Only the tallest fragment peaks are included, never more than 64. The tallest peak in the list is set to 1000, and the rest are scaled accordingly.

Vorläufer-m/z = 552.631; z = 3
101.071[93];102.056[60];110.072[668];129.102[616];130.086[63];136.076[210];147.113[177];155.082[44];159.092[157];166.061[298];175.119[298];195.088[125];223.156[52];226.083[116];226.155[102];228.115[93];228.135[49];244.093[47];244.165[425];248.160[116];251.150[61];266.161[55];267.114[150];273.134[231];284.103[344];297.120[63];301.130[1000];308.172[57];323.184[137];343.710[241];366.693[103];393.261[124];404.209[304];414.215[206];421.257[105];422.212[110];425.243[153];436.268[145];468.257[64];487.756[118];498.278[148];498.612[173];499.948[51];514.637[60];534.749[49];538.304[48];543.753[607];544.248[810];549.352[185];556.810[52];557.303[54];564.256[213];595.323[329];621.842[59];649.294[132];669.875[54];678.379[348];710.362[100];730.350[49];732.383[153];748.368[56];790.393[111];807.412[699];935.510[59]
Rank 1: YHLLGHKPSQHNPK (secure, 99%)
Mods: none
Chemical formula: C75H114N24O19
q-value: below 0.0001
Neutral mass: 1654.871 Da
Fragment ions:
101.071[93] <Imm-Q>;102.056[60] <n/a>;110.072[668] <Imm-H>;129.102[616] <y1-H2O>;130.086[63] <y1-NH3>;136.076[210] <Imm-Y>;147.113[177] <y1>;155.082[44] <n/a>;159.092[157] <n/a>;166.061[298] <n/a>;175.119[298] <n/a>;195.088[125] <internal GH>;223.156[52] <internal HL-CO>;226.083[116] <n/a>;226.155[102] <y2-H2O>;228.115[93] <n/a>;228.135[49] <n/a>;244.093[47] <n/a>;244.165[425] <y2>;248.160[116] <n/a>;251.150[61] <internal HL>;266.161[55] <internal HK>;267.114[150] <n/a>;273.134[231] <a2>;284.103[344] <n/a>;297.120[63] <n/a>;301.130[1000] <b2>;308.172[57] <internal LGH>;323.184[137] <internal GHK>;343.710[241] <n/a>;366.693[103] <n/a>;393.261[124] <n/a>;404.209[304] <y7++>;414.215[206] <b3>;421.257[105] <internal HLLG>;422.212[110] <n/a>;425.243[153] <b7++>;436.268[145] <internal LGHK>;468.257[64] <y8++>;487.756[118] <n/a>;498.278[148] <y13+++>;498.612[173] <y13+++ M+1>;499.948[51] <n/a>;514.637[60] <n/a>;534.749[49] <n/a>;538.304[48] <n/a>;543.753[607] <n/a>;544.248[810] <n/a>;549.352[185] <n/a>;556.810[52] <n/a>;557.303[54] <n/a>;564.256[213] <internal PSQHN>;595.323[329] <n/a>;621.842[59] <y11++>;649.294[132] <n/a>;669.875[54] <y12-NH3++>;678.379[348] <y12++>;710.362[100] <y6>;730.350[49] <n/a>;732.383[153] <n/a>;748.368[56] <n/a>;790.393[111] <y7-NH3>;807.412[699] <y7>;935.510[59] <y8>

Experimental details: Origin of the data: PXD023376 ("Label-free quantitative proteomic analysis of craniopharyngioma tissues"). Organism: Homo sapiens. The proteins underwent trypsin digestion. How were the spectra acquired? On Q Exactive Plus, using HCD.